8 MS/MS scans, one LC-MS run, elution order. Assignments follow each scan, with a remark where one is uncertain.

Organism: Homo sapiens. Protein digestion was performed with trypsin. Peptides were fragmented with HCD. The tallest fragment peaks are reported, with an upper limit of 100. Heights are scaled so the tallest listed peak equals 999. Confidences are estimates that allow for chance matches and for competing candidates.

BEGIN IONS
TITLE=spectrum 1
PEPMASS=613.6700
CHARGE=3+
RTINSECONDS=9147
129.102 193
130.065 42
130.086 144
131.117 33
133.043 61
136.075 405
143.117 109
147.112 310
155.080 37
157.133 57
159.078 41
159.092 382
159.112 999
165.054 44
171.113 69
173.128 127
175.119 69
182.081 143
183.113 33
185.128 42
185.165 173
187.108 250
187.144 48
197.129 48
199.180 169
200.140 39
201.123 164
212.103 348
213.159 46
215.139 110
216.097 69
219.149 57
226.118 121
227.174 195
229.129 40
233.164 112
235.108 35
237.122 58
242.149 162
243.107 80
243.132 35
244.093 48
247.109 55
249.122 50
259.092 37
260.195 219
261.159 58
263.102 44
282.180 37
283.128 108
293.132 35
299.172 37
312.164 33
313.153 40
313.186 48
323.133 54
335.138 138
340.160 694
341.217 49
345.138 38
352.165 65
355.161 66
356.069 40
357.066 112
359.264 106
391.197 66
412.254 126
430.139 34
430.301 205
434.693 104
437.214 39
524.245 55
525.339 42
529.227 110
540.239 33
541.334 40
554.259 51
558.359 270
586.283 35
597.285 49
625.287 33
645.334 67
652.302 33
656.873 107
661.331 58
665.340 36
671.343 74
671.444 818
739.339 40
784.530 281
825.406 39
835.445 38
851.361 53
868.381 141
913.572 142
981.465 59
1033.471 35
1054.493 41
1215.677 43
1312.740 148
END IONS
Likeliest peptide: SVPNQPSTNEILQAVLK via the M+1 peak 80%; else SVPN(+0.98)QPSTNEILQAVLK 5%
Labelled peaks under the best match:
129.10 → y_1-18
130.09 → y_1-17
147.11 → y_1
159.11 → a_2
187.11 → b_2
260.20 → y_2
299.17 → int QAV
313.19 → int LQA
340.16 → int PNQ
345.14 → int TNE
359.26 → y_3
412.25 → int LQAV
430.30 → y_4
437.21 → int PNQP
524.25 → int PNQPS
529.23 → int PSTNE
541.33 → y_5-17
558.36 → y_5
656.87 → y_12^2
671.44 → y_6
784.53 → y_7
913.57 → y_8
1054.49 → b_10
1215.68 → y_11
1312.74 → y_12

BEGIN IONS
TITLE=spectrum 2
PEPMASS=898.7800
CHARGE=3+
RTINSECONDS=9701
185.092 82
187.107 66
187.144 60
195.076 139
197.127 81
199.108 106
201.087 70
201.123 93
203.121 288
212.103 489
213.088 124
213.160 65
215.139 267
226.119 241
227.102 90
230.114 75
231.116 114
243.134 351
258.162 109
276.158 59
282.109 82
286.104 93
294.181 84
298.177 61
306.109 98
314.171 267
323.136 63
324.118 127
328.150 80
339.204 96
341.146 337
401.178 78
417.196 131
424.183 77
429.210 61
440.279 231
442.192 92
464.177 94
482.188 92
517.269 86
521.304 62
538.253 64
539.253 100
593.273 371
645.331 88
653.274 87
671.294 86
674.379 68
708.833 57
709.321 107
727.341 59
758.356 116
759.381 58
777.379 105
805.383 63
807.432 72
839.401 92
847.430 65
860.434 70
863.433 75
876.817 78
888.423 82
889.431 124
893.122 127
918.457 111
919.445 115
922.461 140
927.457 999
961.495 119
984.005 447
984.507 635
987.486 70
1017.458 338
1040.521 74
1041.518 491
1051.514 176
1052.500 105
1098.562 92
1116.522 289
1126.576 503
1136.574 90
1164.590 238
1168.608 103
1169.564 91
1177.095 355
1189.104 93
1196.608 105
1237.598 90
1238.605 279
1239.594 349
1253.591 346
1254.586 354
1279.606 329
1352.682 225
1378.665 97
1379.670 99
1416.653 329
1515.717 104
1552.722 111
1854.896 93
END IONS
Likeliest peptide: NPETGLDLPQLVYHVENEGAAGVDR via the M+1 peak 90%
Molecular formula: C116H181N33O41; Cleavages seen: 15 of 24
Labelled peaks:
195.08 → b_2-17
212.10 → b_2
323.14 → b_3-18
324.12 → b_3-17
328.15 → int PET
339.20 → int LPQ
341.15 → b_3
424.18 → b_4-18
429.21 → y_4-17
442.19 → b_4
482.19 → b_5-17
517.27 → y_5
645.33 → y_7
708.83 → y_13^2
709.32 → b_7-18
758.36 → y_14^2
860.43 → y_24^3
888.42 → y_9
889.43 → y_9 isotope
918.46 → y_17-18^2
919.45 → b_9-18
927.46 → y_17^2
984.01 → y_18^2
984.51 → y_18^2 isotope
1017.46 → y_10
1041.52 → y_19^2
1116.52 → y_11
1126.58 → y_21^2
1177.10 → y_22^2
1253.59 → y_12
1254.59 → y_12 isotope
1416.65 → y_13
1515.72 → y_14

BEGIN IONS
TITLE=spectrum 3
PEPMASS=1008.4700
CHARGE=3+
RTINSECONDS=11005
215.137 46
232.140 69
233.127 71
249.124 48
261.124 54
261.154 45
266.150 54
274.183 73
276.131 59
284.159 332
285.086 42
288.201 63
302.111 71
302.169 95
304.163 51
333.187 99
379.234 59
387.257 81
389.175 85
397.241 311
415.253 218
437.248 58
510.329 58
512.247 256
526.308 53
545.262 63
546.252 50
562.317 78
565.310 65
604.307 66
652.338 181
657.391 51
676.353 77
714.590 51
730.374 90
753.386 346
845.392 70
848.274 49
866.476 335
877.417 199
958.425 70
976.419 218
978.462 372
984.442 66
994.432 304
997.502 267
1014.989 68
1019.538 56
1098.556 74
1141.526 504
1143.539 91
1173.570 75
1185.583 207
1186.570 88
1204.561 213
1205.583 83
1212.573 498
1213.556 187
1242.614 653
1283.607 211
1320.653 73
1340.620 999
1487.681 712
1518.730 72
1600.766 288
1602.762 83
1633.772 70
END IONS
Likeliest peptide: PYQGVGSSSMPLWDFQGSTMLTSQYVR via the M+1 peak 50%; else PYQGVGSSSMPLWDFQ(+0.98)GSTMLTSQYVR 35%
Deamidation and a 13C precursor both add about 1 Da.
Labelled peaks under the best match:
233.13 → a_2
261.12 → b_2
274.18 → y_2
284.16 → int LTS-18
302.17 → int LTS
389.18 → b_3
437.25 → y_3
512.25 → int PLWD
545.26 → b_5
565.31 → y_4
652.34 → y_5
753.39 → y_6
845.39 → b_9-18
866.48 → y_7
976.42 → b_10-18
994.43 → b_10
997.50 → y_8
1014.99 → y_17^2
1098.56 → y_9
1185.58 → y_10
1186.57 → b_12-18
1204.56 → b_12
1242.61 → y_11
1487.68 → b_14-18

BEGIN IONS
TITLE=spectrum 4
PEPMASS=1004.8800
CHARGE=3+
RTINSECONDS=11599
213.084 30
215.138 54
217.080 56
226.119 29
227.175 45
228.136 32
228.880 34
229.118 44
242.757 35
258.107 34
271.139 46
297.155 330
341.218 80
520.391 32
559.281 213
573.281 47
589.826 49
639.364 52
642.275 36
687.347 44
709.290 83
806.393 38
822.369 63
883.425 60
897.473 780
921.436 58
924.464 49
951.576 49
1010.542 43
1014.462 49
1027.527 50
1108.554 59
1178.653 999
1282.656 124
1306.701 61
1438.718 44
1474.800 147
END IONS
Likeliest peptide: IINLGPVMLISEEQPAQPALPIQPEGTR via the M+1 peak 90%
Molecular formula: C134H223N35O41S; Cleavages seen: 9 of 27
Labelled peaks:
217.08 → int SE
226.12 → int QP
227.18 → b_2
228.14 → int IN
258.11 → int EQ
271.14 → y_5-18^2
297.16 → int QPA
341.22 → b_3
559.28 → y_5
589.83 → y_11^2
687.35 → y_6
897.47 → y_8
951.58 → b_9
1178.65 → y_11
1306.70 → y_12
1474.80 → y_14

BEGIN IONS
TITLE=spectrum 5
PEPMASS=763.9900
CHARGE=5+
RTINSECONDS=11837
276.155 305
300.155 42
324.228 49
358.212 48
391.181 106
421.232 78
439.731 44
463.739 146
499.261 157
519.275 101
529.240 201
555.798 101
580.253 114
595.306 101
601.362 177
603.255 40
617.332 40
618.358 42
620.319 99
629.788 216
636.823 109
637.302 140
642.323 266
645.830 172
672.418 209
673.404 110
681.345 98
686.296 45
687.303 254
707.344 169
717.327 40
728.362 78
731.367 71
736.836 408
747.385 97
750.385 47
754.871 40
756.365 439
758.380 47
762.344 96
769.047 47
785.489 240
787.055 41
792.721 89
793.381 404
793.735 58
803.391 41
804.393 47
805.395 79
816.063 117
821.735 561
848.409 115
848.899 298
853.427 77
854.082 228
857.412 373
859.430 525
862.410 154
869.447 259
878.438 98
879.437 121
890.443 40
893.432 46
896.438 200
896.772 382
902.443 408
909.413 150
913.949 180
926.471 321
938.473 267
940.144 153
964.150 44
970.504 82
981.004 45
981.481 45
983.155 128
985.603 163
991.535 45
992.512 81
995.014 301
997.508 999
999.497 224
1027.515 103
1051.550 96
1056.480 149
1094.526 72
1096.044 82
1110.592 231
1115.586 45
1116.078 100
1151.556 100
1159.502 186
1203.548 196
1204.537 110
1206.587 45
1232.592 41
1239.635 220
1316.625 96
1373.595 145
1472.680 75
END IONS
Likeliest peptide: DYIHINIGALELSANHNILQIVDVC(+57.02)HDVEKDEK via the M+1 peak 90%
Molecular formula: C166H264N46O55S; Cleavages seen: 26 of 32
Labelled peaks:
276.16 → y_2
391.18 → y_3
463.74 → b_8^2
499.26 → b_9^2
519.28 → y_4
529.24 → b_4
555.80 → b_10^2
580.25 → y_9^2
620.32 → b_11^2
629.79 → y_10^2
642.32 → b_5
687.30 → y_11^2
736.84 → y_12^2
747.39 → y_6
756.37 → b_6
769.05 → y_19^3
792.72 → y_20^3
793.38 → y_13^2
821.74 → y_21^3
848.41 → y_14-18^2
848.90 → y_14-17^2
857.41 → y_14^2
859.43 → y_22^3
862.41 → y_7
869.45 → b_7
902.44 → y_23^3
913.95 → y_15^2
926.47 → b_8
938.47 → b_17^2
940.14 → y_24^3
970.50 → y_16^2
995.01 → b_18^2
997.51 → b_9
1027.52 → y_17^2
1051.55 → b_19^2
1096.04 → y_18^2
1110.59 → b_10
1115.59 → b_20^2
1116.08 → b_20^2 isotope
1159.50 → y_9
1239.64 → b_11
1373.60 → y_11
1472.68 → y_12

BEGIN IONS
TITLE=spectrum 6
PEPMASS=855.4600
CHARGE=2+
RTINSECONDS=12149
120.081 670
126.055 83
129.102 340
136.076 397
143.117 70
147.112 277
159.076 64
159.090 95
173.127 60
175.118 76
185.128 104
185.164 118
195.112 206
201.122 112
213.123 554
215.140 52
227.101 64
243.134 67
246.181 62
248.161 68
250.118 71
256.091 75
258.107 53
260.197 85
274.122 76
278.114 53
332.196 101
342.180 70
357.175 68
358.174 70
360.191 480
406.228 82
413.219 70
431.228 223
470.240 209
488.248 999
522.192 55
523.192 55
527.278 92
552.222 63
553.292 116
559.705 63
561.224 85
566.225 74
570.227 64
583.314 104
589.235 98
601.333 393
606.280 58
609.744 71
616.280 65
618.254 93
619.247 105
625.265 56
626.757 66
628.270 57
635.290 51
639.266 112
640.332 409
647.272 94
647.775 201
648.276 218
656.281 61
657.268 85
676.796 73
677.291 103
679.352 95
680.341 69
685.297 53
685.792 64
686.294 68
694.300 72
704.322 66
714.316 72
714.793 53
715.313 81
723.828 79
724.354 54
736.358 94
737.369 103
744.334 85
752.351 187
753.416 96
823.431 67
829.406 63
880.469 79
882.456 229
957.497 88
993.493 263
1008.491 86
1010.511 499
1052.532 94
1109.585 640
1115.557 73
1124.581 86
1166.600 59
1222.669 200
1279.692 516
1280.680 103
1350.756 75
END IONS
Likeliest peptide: (+42.01)-LGFAGLVQEISFGTTK 99%
Molecular formula: C79H124N18O24; Cleavages seen: 13 of 15
Labelled peaks:
120.08 → Imm-F
129.10 → y_1-18
147.11 → y_1
159.08 → int GT
173.13 → int IS-28
185.13 → a_2
195.11 → b_2-18
201.12 → int IS
213.12 → b_2
215.14 → int EI-28
243.13 → int EI
248.16 → y_2
258.11 → int QE
332.20 → a_3
342.18 → b_3-18
357.18 → int VQE
360.19 → b_3
406.23 → y_4
413.22 → b_4-18
431.23 → b_4
470.24 → b_5-18
488.25 → b_5
553.29 → y_5
583.31 → b_6-18
601.33 → b_6
640.33 → y_6
753.42 → y_7
882.46 → y_8
957.50 → b_9
993.49 → y_9-17
1010.51 → y_9
1109.59 → y_10
1222.67 → y_11
1279.69 → y_12

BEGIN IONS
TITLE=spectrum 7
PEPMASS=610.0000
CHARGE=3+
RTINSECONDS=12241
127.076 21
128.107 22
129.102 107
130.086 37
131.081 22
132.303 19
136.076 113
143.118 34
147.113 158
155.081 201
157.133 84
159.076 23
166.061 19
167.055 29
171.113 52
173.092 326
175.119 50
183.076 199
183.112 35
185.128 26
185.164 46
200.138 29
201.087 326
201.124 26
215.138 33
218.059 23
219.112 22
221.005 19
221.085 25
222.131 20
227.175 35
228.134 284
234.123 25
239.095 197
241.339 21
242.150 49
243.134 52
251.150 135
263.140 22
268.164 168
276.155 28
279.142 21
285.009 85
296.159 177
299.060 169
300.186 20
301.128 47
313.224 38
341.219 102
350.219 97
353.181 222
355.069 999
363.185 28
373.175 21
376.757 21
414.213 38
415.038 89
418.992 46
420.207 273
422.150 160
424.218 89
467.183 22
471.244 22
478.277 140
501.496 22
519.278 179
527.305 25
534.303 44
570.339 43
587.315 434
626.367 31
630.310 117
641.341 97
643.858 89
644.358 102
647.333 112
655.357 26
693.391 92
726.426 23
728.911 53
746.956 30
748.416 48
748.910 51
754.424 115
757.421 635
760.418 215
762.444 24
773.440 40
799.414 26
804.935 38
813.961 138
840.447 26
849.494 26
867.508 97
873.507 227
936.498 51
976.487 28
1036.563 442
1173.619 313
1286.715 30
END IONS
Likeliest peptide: EAIGAVIHYLLQVGSEK via the M+1 peak 90%
Molecular formula: C83H135N21O25; Cleavages seen: 15 of 16
Labelled peaks:
129.10 → y_1-18
130.09 → y_1-17
136.08 → Imm-Y
143.12 → int IG-28
147.11 → y_1
157.13 → int AI-28
171.11 → int IG
173.09 → a_2
183.08 → b_2-18
185.13 → int AI
200.14 → int QV-28
201.09 → b_2
227.18 → int LL
228.13 → int QV
242.15 → int LQ
251.15 → int IH
276.16 → y_2
296.16 → b_3-18
301.13 → int HY
341.22 → int LQV
350.22 → int VIH
353.18 → b_4-18
363.19 → y_3
414.21 → int IHY
420.21 → y_4
424.22 → b_5-18
519.28 → y_5
587.32 → y_10^2
630.31 → y_6-17
643.86 → y_11^2
644.36 → y_11^2 isotope
647.33 → y_6
693.39 → y_12^2
728.91 → y_13^2
748.42 → y_14-18^2
748.91 → y_14-17^2
757.42 → y_14^2
760.42 → y_7
813.96 → y_15^2
873.51 → y_8
936.50 → b_9-18
1036.56 → y_9
1173.62 → y_10
1286.72 → y_11

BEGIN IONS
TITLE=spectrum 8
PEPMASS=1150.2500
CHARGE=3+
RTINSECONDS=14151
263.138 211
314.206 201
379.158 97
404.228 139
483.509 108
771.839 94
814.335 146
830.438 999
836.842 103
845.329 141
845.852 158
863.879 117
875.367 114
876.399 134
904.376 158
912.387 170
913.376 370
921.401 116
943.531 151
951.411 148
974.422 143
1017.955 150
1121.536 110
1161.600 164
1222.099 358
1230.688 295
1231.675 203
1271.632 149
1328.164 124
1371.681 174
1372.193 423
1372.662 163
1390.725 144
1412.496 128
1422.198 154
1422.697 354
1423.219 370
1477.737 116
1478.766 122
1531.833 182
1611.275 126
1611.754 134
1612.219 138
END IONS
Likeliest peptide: LLSYQTSLVSDGETWHVMGISSLLPSLEAWK via the M+1 peak 65%; else LLSYQ(+0.98)TSLVSDGETWHVMGISSLLPSLEAWK 25%
Deamidation and a 13C precursor both add about 1 Da.
Labelled peaks under the best match:
314.21 → b_3
379.16 → int SYQ
404.23 → y_3
830.44 → y_7
943.53 → y_8
1222.10 → y_22^2
1230.69 → y_11
1271.63 → y_23^2
1328.16 → y_24^2
1371.68 → y_25^2
1372.19 → y_25^2 isotope
1422.20 → y_26^2
1422.70 → y_26^2 isotope
1477.74 → y_27-17^2
1531.83 → y_14
1611.28 → y_29^2